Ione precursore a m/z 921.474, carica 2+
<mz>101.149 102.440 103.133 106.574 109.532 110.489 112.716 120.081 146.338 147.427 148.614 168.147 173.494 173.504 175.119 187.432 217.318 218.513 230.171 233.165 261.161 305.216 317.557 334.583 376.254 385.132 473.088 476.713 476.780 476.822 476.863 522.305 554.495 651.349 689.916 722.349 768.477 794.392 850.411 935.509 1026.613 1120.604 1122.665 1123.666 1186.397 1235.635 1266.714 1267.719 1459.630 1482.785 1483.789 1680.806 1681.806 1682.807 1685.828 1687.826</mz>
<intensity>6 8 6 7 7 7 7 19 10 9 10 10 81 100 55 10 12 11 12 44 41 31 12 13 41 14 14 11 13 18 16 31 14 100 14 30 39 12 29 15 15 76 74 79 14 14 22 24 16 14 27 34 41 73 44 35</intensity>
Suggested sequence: (+304.21)-AC(+57.02)ADAGLLDESFLR
Match confidence: 99%
Close rivals: none close
Formula: C73[13C]7H129N19[15N]2O26S; Monoisotopic mass: 1840.9314 Da; Share of listed intensity explained: 27%; Bond coverage: 7 of 13; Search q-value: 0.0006; Measured neutral mass: 1840.933 Da; Order not fixed by the main ion series: C2-A3, A5-G6, L7-D9, S11-L13
Interpreted peaks: 120.081 [imm(F)], 175.119 [y1], 305.216 [tag ion], 376.254 [b1], 522.305 [y4], 651.349 [y5], 722.349 [b4], 850.411 [b6], 1120.604 [y10], 1235.635 [y11]

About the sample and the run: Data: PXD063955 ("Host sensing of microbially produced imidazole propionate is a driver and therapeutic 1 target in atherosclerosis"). The sample was prepared from Mus musculus. Protease: trypsin. Instrument = Orbitrap Fusion; fragmentation = HCD.